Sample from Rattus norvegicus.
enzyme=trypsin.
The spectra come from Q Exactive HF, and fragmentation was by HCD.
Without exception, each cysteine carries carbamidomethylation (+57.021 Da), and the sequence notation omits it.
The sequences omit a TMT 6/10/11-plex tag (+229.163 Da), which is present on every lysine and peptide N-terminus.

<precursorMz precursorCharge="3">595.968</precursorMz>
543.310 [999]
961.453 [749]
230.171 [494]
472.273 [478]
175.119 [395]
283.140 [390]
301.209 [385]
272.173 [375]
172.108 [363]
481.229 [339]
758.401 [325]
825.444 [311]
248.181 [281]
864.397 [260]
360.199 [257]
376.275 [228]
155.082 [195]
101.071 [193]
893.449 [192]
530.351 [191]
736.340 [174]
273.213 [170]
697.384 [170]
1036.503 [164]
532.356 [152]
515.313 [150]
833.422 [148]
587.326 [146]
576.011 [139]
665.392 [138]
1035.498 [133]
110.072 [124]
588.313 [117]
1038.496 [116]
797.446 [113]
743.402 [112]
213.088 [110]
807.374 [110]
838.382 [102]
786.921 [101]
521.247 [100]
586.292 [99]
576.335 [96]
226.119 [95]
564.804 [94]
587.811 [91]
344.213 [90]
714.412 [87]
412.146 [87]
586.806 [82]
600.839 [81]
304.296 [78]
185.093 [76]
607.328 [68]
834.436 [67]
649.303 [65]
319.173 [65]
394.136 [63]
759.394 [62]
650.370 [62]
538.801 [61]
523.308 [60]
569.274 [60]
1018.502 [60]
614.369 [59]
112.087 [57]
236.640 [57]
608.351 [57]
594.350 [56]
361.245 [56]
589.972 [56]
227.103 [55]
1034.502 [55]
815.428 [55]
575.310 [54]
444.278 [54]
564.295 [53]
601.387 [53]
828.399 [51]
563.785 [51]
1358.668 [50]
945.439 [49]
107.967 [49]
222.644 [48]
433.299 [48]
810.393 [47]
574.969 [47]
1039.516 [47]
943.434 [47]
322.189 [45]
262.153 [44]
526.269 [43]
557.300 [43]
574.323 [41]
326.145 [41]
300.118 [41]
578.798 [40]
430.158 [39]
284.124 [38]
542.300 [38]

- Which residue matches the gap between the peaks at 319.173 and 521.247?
  The gap is 202.074, which matches tryptophan (W) with oxidation, residue mass 202.074.

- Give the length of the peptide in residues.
  A total of 15 residues.

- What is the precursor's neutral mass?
  Multiplying (m/z − 1.00728) by 3 gives a neutral mass of 1784.882 Da.

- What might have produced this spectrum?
  1) NQAPGQPGASQW[+15.9949]GSR 90%

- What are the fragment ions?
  {"101.071": "imm. Q", "112.087": "imm. R-17", "175.119": "y1", "226.119": "internal-APG", "230.171": "whole tag", "262.153": "y2", "283.140": "internal-PGQ", "319.173": "y3", "344.213": "b1", "444.278": "a2", "472.273": "b2", "481.229": "y9^2", "515.313": "a3", "521.247": "y4", "543.310": "b3", "649.303": "y5", "697.384": "b5", "736.340": "y6", "797.446": "a6", "807.374": "y7", "825.444": "b6", "864.397": "y8", "893.449": "parent^2", "943.434": "y9-18", "961.453": "y9"}

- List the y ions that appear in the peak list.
  y1, y2, y3, y4, y5, y6, y7, y8 and y9.

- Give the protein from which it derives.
  DAZ associated protein 1 (Dazap1, A0A8I6ANV1), residues 225 to 239.

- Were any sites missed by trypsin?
  The peptide contains none.

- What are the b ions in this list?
  b1, b2, b3, b5 and b6.